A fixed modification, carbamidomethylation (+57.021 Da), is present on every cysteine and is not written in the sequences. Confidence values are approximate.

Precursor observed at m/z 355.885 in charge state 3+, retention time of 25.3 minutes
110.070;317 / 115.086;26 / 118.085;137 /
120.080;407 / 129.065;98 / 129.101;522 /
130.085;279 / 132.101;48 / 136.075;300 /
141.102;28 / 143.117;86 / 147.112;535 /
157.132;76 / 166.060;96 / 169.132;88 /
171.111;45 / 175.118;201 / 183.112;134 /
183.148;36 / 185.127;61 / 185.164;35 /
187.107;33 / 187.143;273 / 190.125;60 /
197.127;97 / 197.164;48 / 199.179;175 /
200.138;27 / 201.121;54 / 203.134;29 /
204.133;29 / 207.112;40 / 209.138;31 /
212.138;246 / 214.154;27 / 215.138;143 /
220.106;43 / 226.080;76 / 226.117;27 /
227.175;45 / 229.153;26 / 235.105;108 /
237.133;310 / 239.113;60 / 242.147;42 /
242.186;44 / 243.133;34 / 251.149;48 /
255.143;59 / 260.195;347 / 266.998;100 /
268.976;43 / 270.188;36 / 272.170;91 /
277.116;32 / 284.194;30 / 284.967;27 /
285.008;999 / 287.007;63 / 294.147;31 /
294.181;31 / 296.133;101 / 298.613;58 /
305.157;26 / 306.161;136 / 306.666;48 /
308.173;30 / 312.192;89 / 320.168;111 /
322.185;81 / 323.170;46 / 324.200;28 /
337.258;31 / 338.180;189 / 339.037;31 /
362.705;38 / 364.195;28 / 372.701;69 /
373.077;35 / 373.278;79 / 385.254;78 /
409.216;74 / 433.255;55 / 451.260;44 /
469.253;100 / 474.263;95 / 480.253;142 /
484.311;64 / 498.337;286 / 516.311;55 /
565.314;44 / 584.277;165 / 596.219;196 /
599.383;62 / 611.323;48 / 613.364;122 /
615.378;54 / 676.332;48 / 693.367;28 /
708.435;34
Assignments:
- 147.11: y_1
- 260.20: y_2
- 373.28: y_3
- 187.14: y_3++
- 615.38: y_5
- 237.13: b_2
- 338.18: b_3
- 451.26: b_4
- 693.37: b_6
- 129.10: y_1-H2O
- 130.09: y_1-NH3
- 242.19: y_2-H2O
- 484.31: y_4-NH3
- 320.17: b_3-H2O
- 433.26: b_4-H2O
- 676.33: b_6-NH3
- 209.14: a_2
- 110.07: immonium H
Candidate peptides:
1. VHTINQLLK	very high
Calculated monoisotopic mass: 1064.6342 Da
Matched intensity: 31%
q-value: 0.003
Precursor neutral mass: 1064.633 Da

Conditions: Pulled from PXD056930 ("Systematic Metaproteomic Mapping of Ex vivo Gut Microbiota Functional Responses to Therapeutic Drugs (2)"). The sample: organism: human gut metagenome; material: feces (ex vivo cultured gut microbiota). Cleaved with trypsin. The instrument in this experiment was Orbitrap Exploris 480; ions were fragmented by HCD.